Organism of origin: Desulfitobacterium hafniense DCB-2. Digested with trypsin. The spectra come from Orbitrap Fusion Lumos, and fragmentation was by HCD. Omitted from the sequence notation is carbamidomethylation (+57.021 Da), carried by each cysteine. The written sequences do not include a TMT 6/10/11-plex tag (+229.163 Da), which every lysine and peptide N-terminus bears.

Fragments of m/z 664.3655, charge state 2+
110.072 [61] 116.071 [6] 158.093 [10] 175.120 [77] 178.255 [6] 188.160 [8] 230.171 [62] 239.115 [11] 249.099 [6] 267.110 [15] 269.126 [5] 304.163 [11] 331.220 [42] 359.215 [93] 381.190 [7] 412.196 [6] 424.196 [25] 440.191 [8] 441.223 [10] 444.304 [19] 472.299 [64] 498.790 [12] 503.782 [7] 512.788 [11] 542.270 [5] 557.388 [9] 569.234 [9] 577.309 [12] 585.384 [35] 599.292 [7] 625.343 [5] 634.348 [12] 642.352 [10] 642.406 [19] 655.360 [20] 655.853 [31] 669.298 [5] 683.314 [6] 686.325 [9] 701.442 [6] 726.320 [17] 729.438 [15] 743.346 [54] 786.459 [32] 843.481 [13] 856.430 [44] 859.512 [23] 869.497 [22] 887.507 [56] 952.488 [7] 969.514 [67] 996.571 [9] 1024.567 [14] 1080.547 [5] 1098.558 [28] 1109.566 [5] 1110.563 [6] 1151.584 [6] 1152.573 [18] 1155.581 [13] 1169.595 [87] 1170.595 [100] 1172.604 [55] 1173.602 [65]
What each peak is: b1 359.215; y1 175.120; y9 969.514; b2 472.299; intact tag 230.171; imm. H 110.072; b7 887.507; y7 743.346; y8 856.430; a1 331.220; b3 585.384; b6 786.459; p-NH3++ 655.853; y3-NH3 424.196; a7 859.512; b7-H2O 869.497; p-H2O++ 655.360; a2 444.304; b4 642.406; y7-NH3 726.320; int. HE 267.110; b5 729.438; b8 1024.567; b9++ 577.309; int. TH 239.115; y2 304.163; b8++ 512.788; y3 441.223; y1-NH3 158.093; a8 996.571; y6 686.325; a3 557.388; y9-NH3 952.488; y5 599.292; b8-H2O++ 503.782; a5 701.442; int. HE-H2O 249.099; y4 542.270; y6-NH3 669.298
Rank 1: ELIGSGTHER
Confidence: very high
Other possibilities: none in contention
Monoisotopic mass: 1326.7095 Da; Precursor mass error: +5.3 ppm; Share of listed intensity explained: 68%; Bonds covered: 9 of 9; Source protein: Thioesterase superfamily protein (Dhaf_3066, B8G028); Location: 102-111